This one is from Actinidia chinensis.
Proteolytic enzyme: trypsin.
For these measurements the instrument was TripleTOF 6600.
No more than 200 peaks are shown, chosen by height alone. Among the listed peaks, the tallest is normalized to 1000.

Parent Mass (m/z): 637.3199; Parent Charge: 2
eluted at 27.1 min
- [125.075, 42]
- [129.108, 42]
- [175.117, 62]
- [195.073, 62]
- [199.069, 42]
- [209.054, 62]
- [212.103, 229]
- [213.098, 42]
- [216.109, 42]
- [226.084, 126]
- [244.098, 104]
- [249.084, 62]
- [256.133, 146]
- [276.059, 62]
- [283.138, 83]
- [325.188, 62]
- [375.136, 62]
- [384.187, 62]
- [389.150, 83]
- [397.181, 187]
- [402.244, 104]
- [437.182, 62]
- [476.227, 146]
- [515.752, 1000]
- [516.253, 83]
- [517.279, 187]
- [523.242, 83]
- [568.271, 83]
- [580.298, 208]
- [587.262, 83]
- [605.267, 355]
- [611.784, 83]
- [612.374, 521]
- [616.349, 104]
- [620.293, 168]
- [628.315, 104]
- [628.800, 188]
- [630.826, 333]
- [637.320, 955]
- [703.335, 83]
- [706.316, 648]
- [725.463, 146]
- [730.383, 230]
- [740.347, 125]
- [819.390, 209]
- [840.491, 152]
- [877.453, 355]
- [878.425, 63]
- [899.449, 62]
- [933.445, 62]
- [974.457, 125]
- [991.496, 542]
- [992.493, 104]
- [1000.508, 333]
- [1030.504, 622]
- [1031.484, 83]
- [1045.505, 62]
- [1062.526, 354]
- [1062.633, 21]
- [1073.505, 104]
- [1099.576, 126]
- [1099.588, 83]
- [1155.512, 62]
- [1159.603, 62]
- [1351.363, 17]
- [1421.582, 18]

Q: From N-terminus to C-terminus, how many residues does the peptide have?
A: A total of 11 residues.

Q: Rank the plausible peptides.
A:
1) NPANFNVDNIR | 0.99

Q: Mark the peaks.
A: 637.320: precursor^2+ | 991.496: y8 | 877.453: y7 | 1062.526: y9 | 730.383: y6 | 212.103: b2 | 580.298: y10^2+ | 628.800: precursor-NH3^2+ | 397.181: b4 | 517.279: y4 | 974.457: y8-NH3 | 740.347: b7-NH3 | 402.244: y3 | 616.349: y5 | 628.315: precursor-H2O^2+ | 992.493: y8 M+1 | 283.138: b3 | 175.117: y1 | 195.073: b2-NH3 | 1045.505: y9-NH3 | 1159.603: y10